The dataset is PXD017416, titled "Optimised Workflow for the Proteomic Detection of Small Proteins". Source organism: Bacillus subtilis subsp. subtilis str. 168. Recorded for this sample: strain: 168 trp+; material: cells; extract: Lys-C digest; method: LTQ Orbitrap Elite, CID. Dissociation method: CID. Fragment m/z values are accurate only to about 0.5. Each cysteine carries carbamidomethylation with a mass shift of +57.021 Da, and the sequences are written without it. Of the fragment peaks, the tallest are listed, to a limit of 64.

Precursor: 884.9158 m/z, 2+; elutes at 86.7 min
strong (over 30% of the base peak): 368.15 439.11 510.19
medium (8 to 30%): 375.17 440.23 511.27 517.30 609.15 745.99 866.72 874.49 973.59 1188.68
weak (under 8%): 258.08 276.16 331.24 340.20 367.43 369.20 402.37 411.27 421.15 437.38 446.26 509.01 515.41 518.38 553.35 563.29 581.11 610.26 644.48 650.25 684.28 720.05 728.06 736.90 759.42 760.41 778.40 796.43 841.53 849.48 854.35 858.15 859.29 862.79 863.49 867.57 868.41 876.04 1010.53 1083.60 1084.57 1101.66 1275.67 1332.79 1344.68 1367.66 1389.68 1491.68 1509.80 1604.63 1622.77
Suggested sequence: YDTGGSSQVDDELAALK
Chance of being right: 99%
Close rivals: none found
PTMs: none | Formula: C74H117N19O31 | Calculated mass: 1767.8163 Da | Precursor mass error: +0.4 ppm | Share of listed intensity explained: 26% | Bonds covered: 15 of 16 | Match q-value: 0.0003 | Observed mass: 1767.817 Da
Annotation: [(331.24, "y3"), (402.37, "y4"), (515.41, "y5"), (563.29, "b6-H2O"), (644.48, "y6"), (650.25, "b7-H2O"), (736.90, "y15-H2O^2+"), (745.99, "y15^2+"), (759.42, "y7"), (760.41, "y7 isotope"), (778.40, "b8-H2O"), (796.43, "b8"), (874.49, "y8"), (876.04, "precursor-H2O^2+"), (973.59, "y9"), (1010.53, "b10"), (1083.60, "y10-H2O"), (1084.57, "y10-NH3"), (1101.66, "y10"), (1188.68, "y11"), (1275.67, "y12"), (1332.79, "y13"), (1367.66, "b13"), (1389.68, "y14"), (1491.68, "b15-H2O"), (1509.80, "b15"), (1622.77, "b16")]